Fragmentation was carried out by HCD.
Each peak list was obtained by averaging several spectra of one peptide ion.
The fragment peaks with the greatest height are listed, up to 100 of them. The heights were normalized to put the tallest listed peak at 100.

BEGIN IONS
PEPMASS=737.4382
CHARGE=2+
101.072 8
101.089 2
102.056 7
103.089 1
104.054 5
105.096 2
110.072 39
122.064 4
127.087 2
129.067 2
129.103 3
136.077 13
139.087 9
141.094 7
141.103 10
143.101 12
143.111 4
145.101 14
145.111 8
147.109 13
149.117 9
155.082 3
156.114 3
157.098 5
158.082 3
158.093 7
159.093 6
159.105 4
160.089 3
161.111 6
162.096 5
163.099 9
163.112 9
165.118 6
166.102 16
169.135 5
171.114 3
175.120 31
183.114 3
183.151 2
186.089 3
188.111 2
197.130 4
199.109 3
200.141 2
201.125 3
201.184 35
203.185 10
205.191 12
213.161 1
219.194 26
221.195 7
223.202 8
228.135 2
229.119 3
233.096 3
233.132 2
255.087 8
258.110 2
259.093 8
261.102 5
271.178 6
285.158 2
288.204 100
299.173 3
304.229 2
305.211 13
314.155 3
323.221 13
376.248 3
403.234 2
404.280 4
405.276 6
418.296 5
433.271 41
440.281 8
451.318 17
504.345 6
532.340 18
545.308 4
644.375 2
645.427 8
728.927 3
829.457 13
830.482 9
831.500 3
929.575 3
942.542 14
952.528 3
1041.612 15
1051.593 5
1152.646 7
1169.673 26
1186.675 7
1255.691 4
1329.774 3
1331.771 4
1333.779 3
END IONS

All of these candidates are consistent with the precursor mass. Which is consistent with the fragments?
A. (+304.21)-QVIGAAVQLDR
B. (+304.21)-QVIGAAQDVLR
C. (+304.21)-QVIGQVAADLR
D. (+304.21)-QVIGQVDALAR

Selected: C, (+304.21)-QVIGQVAADLR.

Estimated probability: 99%
Labelled peaks:
ion	m/z
imm Q	101.072
y1-17	158.093
y1	175.120
AAD internal	258.110
y2-17	271.178
GQV internal	285.158
y2	288.204
IGQ internal	299.173
cleaved tag	305.211
y3	403.234
a1	405.276
b1	433.271
a2	504.345
b2	532.340
y5	545.308
y6	644.375
b3	645.427
p-17(2+)	728.927
y8	829.457
b6	929.575
y9	942.542
y10	1041.612
b9	1186.675